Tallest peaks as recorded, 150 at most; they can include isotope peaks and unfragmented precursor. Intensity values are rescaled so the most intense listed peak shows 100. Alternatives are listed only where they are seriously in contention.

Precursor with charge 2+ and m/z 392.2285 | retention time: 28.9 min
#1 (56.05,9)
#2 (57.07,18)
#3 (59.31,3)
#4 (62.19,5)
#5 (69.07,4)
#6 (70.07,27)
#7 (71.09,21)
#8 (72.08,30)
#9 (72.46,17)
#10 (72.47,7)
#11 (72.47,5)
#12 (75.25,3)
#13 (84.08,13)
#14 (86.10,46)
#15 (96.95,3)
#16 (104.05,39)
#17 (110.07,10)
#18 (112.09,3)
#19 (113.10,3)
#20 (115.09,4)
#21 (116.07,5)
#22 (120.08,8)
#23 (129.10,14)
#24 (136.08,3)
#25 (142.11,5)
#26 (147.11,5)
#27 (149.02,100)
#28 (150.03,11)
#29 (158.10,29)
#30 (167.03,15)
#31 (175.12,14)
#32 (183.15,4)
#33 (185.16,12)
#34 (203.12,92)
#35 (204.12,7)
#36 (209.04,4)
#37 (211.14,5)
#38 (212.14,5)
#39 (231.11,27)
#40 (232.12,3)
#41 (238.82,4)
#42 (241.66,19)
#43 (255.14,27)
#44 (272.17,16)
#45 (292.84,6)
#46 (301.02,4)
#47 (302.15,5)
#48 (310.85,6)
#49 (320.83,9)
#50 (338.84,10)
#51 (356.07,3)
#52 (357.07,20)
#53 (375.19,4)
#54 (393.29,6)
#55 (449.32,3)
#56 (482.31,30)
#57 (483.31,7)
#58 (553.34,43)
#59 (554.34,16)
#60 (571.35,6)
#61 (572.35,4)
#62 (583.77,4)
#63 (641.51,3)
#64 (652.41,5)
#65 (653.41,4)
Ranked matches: {"MVAPLPR": "98%"}
Formula: C35H62N10O8S
Precursor error: -6.2 ppm
Intensity explained: 52%
Cleavages seen: 5 of 6
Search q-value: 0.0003
Protein: Uncharacterized protein (NITMOv2_0781, A0A0K2G9D2)
Protein positions: 160-166
Taxon: Nitrospira moscoviensis
Observed mass: 782.442 Da
Residues the ladder does not order: P4-L5
Annotated peaks:
- y_1, 175.12
- y_2, 272.17
- y_4, 482.31
- y_4++, 241.66
- y_5, 553.34
- y_6, 652.41
- b_2, 231.11
- b_3, 302.15
- y_2-NH3, 255.14
- a_2, 203.12
- internal-PL-CO, 183.15
- internal-PL, 211.14
- Imm-P, 70.07
- Imm-V, 72.08
- Imm-L/I, 86.10
- Imm-M, 104.05
- Imm-R-NH3, 112.09
- a_2 isotope, 204.12
- b_2 isotope, 232.12
- y_4 isotope, 483.31
- y_5 isotope, 554.34
- y_6 isotope, 653.41

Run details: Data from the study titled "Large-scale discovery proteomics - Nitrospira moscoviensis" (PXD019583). Species sampled: Nitrospira moscoviensis. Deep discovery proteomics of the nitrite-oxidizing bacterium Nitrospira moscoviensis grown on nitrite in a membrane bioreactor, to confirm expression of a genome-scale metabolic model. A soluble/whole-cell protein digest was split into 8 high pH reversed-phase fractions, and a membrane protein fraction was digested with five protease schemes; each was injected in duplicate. The sample: run type: fraction series; strain: M-1; genome: NZ_CP011801.1; material: cells; medium: NOB mineral salts medium with nitrite; setting: membrane bioreactor, steady state; extract: soluble protein fraction, high pH reversed-phase fractionated; fraction: high pH fraction 5. Cleavage enzyme: trypsin. Source instrument: Q Exactive.